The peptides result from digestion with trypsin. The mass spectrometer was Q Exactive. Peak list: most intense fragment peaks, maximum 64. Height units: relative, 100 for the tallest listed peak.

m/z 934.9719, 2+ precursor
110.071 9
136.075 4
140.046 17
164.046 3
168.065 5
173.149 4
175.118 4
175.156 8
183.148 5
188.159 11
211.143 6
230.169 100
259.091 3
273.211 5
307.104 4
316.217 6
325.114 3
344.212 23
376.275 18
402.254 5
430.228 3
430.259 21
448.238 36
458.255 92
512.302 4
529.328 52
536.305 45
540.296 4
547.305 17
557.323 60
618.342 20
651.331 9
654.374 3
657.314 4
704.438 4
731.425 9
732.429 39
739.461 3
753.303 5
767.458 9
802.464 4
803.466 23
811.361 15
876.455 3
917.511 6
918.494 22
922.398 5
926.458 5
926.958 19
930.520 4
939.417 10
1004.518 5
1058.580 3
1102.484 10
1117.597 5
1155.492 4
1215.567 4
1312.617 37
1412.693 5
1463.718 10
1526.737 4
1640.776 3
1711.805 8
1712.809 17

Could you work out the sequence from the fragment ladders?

From precursor m/z 934.9719 and charge 2+, the neutral mass comes to 1867.929 Da.

y series, read from the C-terminus, beginning at water plus a proton (19.018):
y1 376.275: +357.257 = K(+229.16)
y2 536.305: +160.030 = C(+57.02)
y3 651.331: +115.026 = D
y4 811.361: +160.030 = C(+57.02)
y5 939.417: +128.056 = Q
y6 1102.484: +163.067 = Y
y7 1215.567: +113.083 = L/I
y8 1312.617: +97.050 = P
Last y ion to whole peptide (MH+): 556.32 = a gap of unknown composition

With a proton (1.007) as the starting point, the b ladder from the N-terminus reads:
b1 344.212: +343.205 = N with the terminal +229.16
b2 458.255: +114.043 = N
b3 557.323: +99.068 = V
b4 654.374: +97.051 = P
b5 767.458: +113.084 = L/I
b6 930.520: +163.062 = Y
b7 1058.580: +128.060 = Q

The spectrum is assigned to (tmt)-NNVPLYQC(cam)DC(cam)K(tmt), calculated mass 1867.933 Da. The ladders do not distinguish L from I.

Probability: 0.99
Ions assigned:
- immonium Y, 136.075
- internal-PL-CO, 183.148
- internal-PL, 211.143
- intact tag, 230.169
- a1, 316.217
- b1, 344.212
- y1, 376.275
- a2, 430.259
- b2, 458.255
- a3, 529.328
- y2, 536.305
- b3-NH3, 540.296
- b3, 557.323
- y3, 651.331
- b4, 654.374
- a5, 739.461
- b5, 767.458
- y4, 811.361
- y5-NH3, 922.398
- precursor-NH3++, 926.458
- b6, 930.520
- y5, 939.417
- b7, 1058.580
- y6, 1102.484
- y7, 1215.567
- y8, 1312.617